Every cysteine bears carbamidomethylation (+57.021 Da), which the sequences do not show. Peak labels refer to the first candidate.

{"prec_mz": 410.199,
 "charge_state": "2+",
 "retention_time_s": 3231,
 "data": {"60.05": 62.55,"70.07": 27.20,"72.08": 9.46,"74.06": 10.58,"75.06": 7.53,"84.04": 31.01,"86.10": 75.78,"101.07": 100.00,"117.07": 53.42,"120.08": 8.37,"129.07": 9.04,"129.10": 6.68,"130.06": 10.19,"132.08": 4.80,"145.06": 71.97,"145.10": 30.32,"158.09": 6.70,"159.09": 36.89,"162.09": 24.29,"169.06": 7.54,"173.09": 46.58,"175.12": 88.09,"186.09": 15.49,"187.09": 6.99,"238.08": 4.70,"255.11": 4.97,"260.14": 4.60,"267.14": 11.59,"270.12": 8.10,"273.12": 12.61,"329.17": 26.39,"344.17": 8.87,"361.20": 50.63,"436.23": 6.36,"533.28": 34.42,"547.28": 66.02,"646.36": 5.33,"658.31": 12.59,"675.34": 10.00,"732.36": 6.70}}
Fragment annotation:
y1 +R: 175.12
y2 +W: 361.20
y3 +W: 547.28
y4 +Q: 675.34
y5 +G: 732.36
b2 +SG: 145.06
b3 +Q: 273.12
y1-NH3: 158.09
y2-NH3: 344.17
y4-NH3: 658.31
b3-H2O: 255.11
a1: 60.05
a2: 117.07
GQ internal: 186.09
immonium Q-NH3: 84.04
immonium Q: 101.07
immonium W: 159.09
Candidate: SGQWWR (very high, 99%)
Bond coverage: 5 of 5 | Observed mass: 818.383 Da | Order not shown by the fragments: none

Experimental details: Derived from Homo sapiens. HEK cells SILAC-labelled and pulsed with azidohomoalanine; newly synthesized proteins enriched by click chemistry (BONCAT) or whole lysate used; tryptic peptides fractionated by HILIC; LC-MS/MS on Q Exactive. The sample: material: cultured cells; fraction: HILIC fraction 9. The protease used was trypsin. The data were collected using HCD fragmentation.